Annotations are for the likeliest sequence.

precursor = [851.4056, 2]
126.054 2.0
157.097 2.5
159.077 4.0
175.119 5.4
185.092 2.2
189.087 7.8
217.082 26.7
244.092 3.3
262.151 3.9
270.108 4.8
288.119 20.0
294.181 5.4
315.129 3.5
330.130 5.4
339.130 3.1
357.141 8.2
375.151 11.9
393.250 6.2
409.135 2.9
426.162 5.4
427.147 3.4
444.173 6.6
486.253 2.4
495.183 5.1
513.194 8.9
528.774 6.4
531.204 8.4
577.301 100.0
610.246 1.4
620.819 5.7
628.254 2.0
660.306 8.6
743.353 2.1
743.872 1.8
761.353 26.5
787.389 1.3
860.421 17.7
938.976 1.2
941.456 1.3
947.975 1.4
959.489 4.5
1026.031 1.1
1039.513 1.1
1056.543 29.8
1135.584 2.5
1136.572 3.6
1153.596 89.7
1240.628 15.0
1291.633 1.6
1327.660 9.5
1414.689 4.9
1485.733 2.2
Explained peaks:
157.097,int(SP-CO)
159.077,int(AS)
175.119,y1
185.092,int(SP)
189.087,a2
217.082,b2
262.151,y2
270.108,b3-H2O
288.119,b3
294.181,int(PPV)
357.141,b4-H2O
375.151,b4
393.250,int(PPVV)
444.173,b5-H2O
528.774,y10++
531.204,b6-H2O
577.301,y11++
620.819,y12++
628.254,b7-H2O
660.306,y6
761.353,y7
860.421,y8
941.456,b10
959.489,y9
1039.513,y10-NH3
1056.543,y10
1135.584,y11-H2O
1136.572,y11-NH3
1153.596,y11
1240.628,y12
1327.660,y13
1414.689,y14
1485.733,y15
Top hit: SEASSSPPVVTSSSHSR
P(correct): 0.99
Mods: none
Chemical formula: C68H112N22O29
Precursor mass error: +0.1 ppm
Explained intensity: 89%
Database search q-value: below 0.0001
From protein: Transcription factor SOX-2 (Sox2, P48432)

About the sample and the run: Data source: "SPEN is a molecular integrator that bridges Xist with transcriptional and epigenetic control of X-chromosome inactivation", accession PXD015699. organism=Mus musculus. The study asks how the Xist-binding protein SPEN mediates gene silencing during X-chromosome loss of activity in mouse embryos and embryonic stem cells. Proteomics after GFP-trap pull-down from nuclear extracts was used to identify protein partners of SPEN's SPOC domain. Sample conditions: material: nuclear extract; extract: GFP-trap immunoprecipitate. The sample was digested using trypsin. Instrument: Q Exactive HF-X, HCD.